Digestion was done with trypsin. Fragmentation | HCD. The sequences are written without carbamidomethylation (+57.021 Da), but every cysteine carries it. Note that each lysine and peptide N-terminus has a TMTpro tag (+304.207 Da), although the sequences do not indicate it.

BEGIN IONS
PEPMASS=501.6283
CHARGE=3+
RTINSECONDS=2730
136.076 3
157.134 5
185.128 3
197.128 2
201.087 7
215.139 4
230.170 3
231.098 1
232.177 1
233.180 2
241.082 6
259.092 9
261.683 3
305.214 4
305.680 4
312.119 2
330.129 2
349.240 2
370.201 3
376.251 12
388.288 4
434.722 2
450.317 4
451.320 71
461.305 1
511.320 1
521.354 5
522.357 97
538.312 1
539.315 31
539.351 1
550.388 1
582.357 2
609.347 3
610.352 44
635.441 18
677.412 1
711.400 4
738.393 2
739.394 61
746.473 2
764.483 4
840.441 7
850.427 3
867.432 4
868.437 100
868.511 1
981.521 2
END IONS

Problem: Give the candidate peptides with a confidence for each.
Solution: AYAEELAK 0.99

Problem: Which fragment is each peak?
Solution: 451.320 y(1)+; 522.357 y(2)+; 261.683 y(2)++; 635.441 y(3)+; 764.483 y(4)+; 376.251 b(1)+; 539.315 b(2)+; 610.352 b(3)+; 739.394 b(4)+; 868.437 b(5)+; 981.521 b(6)+; 746.473 y(4)-H2O+; 850.427 b(5)-H2O+; 511.320 a(2)+; 582.357 a(3)+; 711.400 a(4)+; 840.441 a(5)+; 157.134 int. LA-CO; 185.128 int. LA; 201.087 int. AE; 231.098 int. EE-CO; 241.082 int. EE-H2O; 259.092 int. EE; 312.119 int. AEE-H2O; 330.129 int. AEE; 136.076 immonium Y; 305.214 whole tag